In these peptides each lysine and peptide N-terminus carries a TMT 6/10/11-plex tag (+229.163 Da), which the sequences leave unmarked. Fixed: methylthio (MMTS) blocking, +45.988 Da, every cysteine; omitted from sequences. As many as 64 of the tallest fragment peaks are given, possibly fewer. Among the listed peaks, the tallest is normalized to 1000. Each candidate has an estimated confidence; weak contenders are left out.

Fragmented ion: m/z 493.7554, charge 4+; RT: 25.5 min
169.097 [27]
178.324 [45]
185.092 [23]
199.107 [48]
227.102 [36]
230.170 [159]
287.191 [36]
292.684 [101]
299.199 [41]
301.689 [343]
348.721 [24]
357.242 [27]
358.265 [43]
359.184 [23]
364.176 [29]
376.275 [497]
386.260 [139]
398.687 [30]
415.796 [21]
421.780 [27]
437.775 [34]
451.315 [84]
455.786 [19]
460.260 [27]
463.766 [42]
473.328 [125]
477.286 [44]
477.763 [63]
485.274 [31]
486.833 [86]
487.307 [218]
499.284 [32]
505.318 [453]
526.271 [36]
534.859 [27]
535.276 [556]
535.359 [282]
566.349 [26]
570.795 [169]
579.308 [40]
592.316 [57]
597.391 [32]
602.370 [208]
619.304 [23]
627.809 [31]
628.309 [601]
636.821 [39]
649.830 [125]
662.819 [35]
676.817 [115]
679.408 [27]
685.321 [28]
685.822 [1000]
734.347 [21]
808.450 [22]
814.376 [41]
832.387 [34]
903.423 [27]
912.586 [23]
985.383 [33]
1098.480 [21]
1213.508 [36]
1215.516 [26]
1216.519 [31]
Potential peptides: {"GVPGREEDADDPEK": "confident, 99%"}
Modified residues: only the fixed ones
Cleavages seen: 10 of 13
Protein match: Ryanodine receptor 1 (Ryr1, E9PZQ0)
Protein positions: 3579-3592
Precursor neutral mass: 1970.992 Da
Peak annotations: b(11) 2+ = 685.822; b(10) 2+ = 628.309; b(8) 2+ = 535.276; y(1) = 376.275; y(2) = 505.318; y(3) 2+ = 301.689; y(2)-H2O = 487.307; y(3) = 602.370; b(9) 2+ = 570.795; intact tag = 230.170; b(2) = 386.260; b(11)-H2O 2+ = 676.817; y(3)-H2O 2+ = 292.684; b(7) 2+ = 477.763; PE-CO internal = 199.107; a(2) = 358.265; b(8)-H2O 2+ = 526.271; b(1) = 287.191; PE internal = 227.102; b(5)-NH3 = 679.408; b(5) 2+ = 348.721; b(10)-H2O 2+ = 619.304; b(6)-NH3 = 808.450; b(12) 2+ = 734.347

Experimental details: The material is from Mus musculus. Sample details: strain: C57BL/6J; material: quadriceps muscle; extract: TiO2 phosphopeptide enrichment (acetyl-lysine flow-through); sex: female; mixed groups: young, aged, aged + Corylin, pooled reference. Enzyme: trypsin. What were the spectra measured on? Orbitrap Fusion Lumos.